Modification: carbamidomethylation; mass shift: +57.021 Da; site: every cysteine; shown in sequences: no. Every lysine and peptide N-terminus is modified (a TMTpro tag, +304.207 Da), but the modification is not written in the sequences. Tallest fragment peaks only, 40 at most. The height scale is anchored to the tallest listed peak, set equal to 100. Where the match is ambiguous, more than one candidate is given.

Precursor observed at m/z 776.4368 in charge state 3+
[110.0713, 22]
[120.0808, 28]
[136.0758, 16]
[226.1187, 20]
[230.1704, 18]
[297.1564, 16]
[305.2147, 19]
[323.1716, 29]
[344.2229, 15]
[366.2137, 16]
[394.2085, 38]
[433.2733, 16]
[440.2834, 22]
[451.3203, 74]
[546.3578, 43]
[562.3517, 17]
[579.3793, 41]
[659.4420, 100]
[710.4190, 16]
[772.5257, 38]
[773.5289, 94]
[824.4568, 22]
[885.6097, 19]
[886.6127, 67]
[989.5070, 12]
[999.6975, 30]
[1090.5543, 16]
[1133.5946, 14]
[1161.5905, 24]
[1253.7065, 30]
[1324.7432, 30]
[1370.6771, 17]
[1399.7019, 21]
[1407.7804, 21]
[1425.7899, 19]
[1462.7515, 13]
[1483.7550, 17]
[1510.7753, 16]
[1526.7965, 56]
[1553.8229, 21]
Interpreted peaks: 451.3203 y1, 579.3793 y2, 710.4190 y3, 824.4568 y4, 433.2733 b1, 546.3578 b2, 659.4420 b3, 772.5257 b4, 885.6097 b5, 562.3517 y2-NH3, 305.2147 tag ion
Best match: QLILLLCSEENMQK
P(correct): 99%
PTMs: only the fixed ones; Elemental formula: C89[13C]14H177N21[15N]4O30S2; Theoretical neutral mass: 2326.2886 Da; Error: +0.0 ppm; Cleavages seen: 9 of 13; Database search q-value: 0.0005; Observed mass: 2326.289 Da; Order taken from the database: L6-E10

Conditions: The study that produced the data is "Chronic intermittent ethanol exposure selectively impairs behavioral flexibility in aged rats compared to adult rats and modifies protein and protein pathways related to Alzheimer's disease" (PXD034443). Organism: Rattus norvegicus. Digestion protease: trypsin. Acquisition instrument: Q Exactive HF.